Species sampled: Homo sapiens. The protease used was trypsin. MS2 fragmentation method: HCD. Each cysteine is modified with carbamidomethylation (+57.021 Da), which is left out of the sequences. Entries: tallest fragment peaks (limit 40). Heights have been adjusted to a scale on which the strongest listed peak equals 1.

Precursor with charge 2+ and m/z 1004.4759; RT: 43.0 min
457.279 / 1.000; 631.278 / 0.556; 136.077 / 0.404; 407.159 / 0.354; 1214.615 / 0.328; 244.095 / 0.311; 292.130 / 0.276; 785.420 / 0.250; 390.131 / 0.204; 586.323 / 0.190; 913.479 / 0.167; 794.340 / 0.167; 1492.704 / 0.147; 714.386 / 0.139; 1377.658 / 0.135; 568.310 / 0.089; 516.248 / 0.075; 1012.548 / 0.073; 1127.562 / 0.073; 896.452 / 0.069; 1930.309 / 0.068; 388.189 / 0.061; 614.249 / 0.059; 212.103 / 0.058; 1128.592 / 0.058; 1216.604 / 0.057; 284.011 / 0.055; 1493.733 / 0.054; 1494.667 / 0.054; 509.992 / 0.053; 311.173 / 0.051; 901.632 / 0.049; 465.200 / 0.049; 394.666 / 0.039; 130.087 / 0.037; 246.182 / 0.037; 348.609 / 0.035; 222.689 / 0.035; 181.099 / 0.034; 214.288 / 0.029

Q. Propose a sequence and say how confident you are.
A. [-17.0265]-QLYQDYSDVQAQEPNVK - secure

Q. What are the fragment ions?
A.
130.087	y1-NH3
136.077	Y immonium
212.103	internal-PN
244.095	internal-QD
246.182	y2
292.130	internal-YQ
311.173	internal-PNV
388.189	b3
407.159	internal-YQD
457.279	y4
465.200	internal-YSDV
516.248	b4
568.310	y5-H2O
586.323	y5
614.249	b5-NH3
631.278	b5
714.386	y6
785.420	y7
794.340	b6
896.452	y8-NH3
913.479	y8
1012.548	y9
1214.615	y11
1492.704	y13

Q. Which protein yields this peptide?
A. Centromere protein U (CENPU, Q71F23), residues 363 to 379.

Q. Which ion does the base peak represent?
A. m/z 457.279 is identified as y4, representing the last 4 residues (PNVK), charge 1+.

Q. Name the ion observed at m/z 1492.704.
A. What appears at m/z 1492.704 is y13, namely the last 13 residues (DYSDVQAQEPNVK), charge 1+.

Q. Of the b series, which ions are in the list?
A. b3, b4, b5 and b6.